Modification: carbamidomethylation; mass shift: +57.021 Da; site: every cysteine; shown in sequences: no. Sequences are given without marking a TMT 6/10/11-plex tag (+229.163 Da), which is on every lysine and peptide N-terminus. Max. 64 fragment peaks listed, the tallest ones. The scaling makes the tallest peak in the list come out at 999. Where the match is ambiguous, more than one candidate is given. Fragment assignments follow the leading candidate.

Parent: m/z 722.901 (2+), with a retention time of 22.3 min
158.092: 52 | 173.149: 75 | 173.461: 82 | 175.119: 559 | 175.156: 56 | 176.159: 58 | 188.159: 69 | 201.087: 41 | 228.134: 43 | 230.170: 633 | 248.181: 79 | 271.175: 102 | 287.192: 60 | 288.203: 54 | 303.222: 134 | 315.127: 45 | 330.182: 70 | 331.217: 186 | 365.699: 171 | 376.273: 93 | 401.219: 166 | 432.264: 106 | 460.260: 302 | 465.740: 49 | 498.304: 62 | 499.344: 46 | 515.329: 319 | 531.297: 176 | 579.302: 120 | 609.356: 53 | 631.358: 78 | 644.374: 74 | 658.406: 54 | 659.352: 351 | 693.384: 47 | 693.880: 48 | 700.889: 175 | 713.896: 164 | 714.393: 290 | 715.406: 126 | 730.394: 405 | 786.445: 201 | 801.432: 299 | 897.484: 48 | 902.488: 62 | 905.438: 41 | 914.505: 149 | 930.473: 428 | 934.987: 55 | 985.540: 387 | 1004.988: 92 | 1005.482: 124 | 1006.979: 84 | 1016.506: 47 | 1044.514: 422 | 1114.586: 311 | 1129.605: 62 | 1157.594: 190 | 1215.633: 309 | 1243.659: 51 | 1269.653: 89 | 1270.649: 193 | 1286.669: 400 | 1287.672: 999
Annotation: y(1) +R = 175.119, y(2) +I = 288.203, y(4) +NL = 515.329, y(5) +E = 644.374, y(6) +A = 715.406, y(7) +A = 786.445, y(8) +Q = 914.505, y(9) +A = 985.540, y(10) +E = 1114.586, b(1) +T = 331.217, b(2) +E = 460.260, b(3) +A = 531.297, b(4) +Q = 659.352, b(5) +A = 730.394, b(6) +A = 801.432, b(7) +E = 930.473, b(8) +N = 1044.514, b(9) +L = 1157.594, y(1)-17 = 158.092, y(2)-17 = 271.175, y(4)-17 = 498.304, y(8)-17 = 897.484, a(1) = 303.222, a(2) = 432.264, a(4) = 631.358, a(9) = 1129.605, precursor-18(2+) = 713.896, precursor-17(2+) = 714.393, internal-EA = 201.087, internal-NL = 228.134, internal-AEN = 315.127, cleaved tag = 230.170
Candidate: TEAQAAENLIR 99%
Elemental formula: C58[13C]4H106N17[15N]O21
Theoretical neutral mass: 1443.7884 Da
Explained intensity: 62%
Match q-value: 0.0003
Residues whose order the peaks leave open: none

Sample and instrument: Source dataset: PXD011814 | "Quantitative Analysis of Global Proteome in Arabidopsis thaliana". The sample analysed here came from Arabidopsis thaliana. The enzyme used for digestion was trypsin. Measured on Q Exactive (HCD).